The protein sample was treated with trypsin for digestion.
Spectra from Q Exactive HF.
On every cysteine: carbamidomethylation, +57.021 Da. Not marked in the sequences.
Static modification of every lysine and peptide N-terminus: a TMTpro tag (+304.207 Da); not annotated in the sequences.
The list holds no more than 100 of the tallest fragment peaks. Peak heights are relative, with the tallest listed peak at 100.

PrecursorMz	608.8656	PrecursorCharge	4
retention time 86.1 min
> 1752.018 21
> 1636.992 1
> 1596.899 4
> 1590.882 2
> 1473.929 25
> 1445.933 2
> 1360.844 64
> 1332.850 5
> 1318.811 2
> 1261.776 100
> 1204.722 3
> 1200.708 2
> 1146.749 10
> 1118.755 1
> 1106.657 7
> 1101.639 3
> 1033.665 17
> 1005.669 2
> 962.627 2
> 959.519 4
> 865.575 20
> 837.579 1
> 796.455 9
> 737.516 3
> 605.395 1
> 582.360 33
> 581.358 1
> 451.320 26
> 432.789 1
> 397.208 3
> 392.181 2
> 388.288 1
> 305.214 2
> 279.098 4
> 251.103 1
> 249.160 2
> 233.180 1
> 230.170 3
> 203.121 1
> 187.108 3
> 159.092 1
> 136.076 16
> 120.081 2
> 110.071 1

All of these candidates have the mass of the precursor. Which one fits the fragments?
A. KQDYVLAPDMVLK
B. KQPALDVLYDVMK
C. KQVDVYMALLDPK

B, which is KQPALDVLYDVMK.

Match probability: 99%
Ion assignments: 136.076 -> Y immonium; 251.103 -> internal YD-CO; 279.098 -> internal YD; 305.214 -> tag ion; 392.181 -> internal LYD; 397.208 -> internal PALD; 451.320 -> y1+; 582.360 -> y2+; 737.516 -> b1+; 796.455 -> y4+; 837.579 -> a2+; 865.575 -> b2+; 959.519 -> y5+; 962.627 -> b3+; 1005.669 -> a4+; 1033.665 -> b4+; 1118.755 -> a5+; 1146.749 -> b5+; 1261.776 -> b6+; 1332.850 -> a7+; 1360.844 -> b7+; 1445.933 -> a8+; 1473.929 -> b8+; 1636.992 -> b9+; 1752.018 -> b10+